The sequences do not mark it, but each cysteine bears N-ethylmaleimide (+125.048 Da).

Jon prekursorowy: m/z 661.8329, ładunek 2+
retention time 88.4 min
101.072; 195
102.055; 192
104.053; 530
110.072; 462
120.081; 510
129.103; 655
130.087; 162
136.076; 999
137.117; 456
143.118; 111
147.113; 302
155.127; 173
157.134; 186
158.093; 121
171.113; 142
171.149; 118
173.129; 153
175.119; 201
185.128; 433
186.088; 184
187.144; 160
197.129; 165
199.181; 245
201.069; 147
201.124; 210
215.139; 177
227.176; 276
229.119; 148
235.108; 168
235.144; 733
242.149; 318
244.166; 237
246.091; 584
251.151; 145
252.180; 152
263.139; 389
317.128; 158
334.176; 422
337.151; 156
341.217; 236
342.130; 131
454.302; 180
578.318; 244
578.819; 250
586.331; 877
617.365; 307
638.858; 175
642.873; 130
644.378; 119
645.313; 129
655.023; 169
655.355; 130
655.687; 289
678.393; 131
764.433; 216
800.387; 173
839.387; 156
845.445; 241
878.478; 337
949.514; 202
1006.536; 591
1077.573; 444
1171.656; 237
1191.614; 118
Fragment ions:
- y1+ +R[+10.0083], 185.128
- y2+ +G, 242.149
- y3+ +V, 341.217
- y4+ +I, 454.302
- y5+ +Y, 617.365
- y6+ +F, 764.433
- y7+ +N, 878.478
- y8+ +A, 949.514
- y9+ +G, 1006.536
- y10+ +A, 1077.573
- y11+ +N, 1191.614
- b2+ +MN, 246.091
- b3+ +A, 317.128
- immonium M, 104.053
- immonium F, 120.081
- immonium Y, 136.076
Best candidate: MNAGANFYIVGR[+10.0083]
Assignment confidence: high
Next best: none
Modifications: a heavy SILAC label on R12
Formula: C52[13C]6H89N13[15N]4O16S
Precursor error: +2.7 ppm
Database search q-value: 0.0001
Neutral mass: 1321.651 Da
Order not shown by the fragments: none

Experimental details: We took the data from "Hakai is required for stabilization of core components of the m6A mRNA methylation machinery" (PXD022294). Sample source (organism): Drosophila melanogaster. Experimental condition: strain: S2R+; material: cells; silac mix: Hakai knockdown (heavy) vs lacZ control knockdown (light), forward. Digested with trypsin. MS2 spectra: HCD, acquired on Q Exactive Plus.